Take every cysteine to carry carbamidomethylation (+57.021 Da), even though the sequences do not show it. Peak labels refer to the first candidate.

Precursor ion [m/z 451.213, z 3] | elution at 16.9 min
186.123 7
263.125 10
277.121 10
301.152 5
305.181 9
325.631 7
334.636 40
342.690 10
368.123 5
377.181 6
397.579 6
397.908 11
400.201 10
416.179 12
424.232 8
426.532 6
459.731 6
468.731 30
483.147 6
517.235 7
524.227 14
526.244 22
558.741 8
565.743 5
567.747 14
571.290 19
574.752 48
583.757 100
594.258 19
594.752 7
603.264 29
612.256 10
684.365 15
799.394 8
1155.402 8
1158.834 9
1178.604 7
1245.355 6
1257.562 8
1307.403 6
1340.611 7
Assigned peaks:
- 305.181: y3
- 571.290: y5
- 684.365: y6
- 342.690: y6 2+
- 799.394: y7
- 400.201: y7 2+
- 468.731: y8 2+
- 526.244: y9 2+
- 583.757: y10 2+
- 186.123: b2
- 301.152: b3
- 416.179: b4
- 277.121: b5 2+
- 334.636: b6 2+
- 524.227: b9 2+
- 567.747: b10 2+
- 603.264: b11 2+
- 424.232: y4-H2O
- 459.731: y8-H2O 2+
- 517.235: y9-H2O 2+
- 574.752: y10-H2O 2+
- 325.631: b6-H2O 2+
- 558.741: b10-H2O 2+
- 594.258: b11-H2O 2+
- 594.752: b11-NH3 2+
- 368.123: internal-DDH
- 483.147: internal-DDHD
Candidate peptides: {"GKDDHDLEHSAK": 0.99}
Calculated monoisotopic mass: 1350.6164 Da; Bond coverage: 9 of 11; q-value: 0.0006; Protein's organism: Plasmodium falciparum; Measured neutral mass: 1350.617 Da; Specificity: one end was not made by the enzyme; Residues whose order the peaks leave open: G1-K2, E8-H9

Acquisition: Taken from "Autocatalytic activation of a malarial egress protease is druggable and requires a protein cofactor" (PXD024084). Source species: Plasmodium falciparum 3D7. Recorded for this sample: material: schizonts (in human erythrocytes); extract: anti-HA immunoprecipitate, SDS-PAGE gel band; fraction: gel band J. Proteolysis was carried out with trypsin. Measured on Orbitrap Fusion Lumos (CID).